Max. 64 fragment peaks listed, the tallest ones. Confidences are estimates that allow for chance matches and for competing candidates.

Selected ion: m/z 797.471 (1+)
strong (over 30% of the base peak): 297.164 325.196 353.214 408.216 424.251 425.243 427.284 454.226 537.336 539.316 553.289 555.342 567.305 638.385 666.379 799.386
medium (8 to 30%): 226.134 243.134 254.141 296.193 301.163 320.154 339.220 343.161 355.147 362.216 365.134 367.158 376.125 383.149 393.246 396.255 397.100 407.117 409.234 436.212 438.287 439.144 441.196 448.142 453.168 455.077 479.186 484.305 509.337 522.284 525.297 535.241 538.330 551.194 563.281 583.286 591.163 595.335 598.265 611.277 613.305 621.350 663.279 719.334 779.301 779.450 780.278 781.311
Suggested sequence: LENPVII
Chance of being right: 60%
Also possible: ELNPIVL - 20%; IEAGPVVL - 10%
The fragments do not clearly separate these candidates.
Assignments, assuming the first: b2 (243.134), b4-H2O (436.212), b4 (454.226), a5 (525.297), y5-NH3 (538.330), b5 (553.289), y5 (555.342), a6 (638.385), b6 (666.379), precursor-H2O (779.450)

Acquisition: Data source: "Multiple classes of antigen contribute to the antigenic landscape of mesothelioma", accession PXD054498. Sample species: Homo sapiens. Recorded for this sample: material: pleural effusion cells; clinical group: epithelioid malignant pleural mesothelioma; extract: HLA class I peptides (W6/32 immunoprecipitation). Enzyme: none (no digestion step). Spectra from Bruker Daltonics timsTOF series.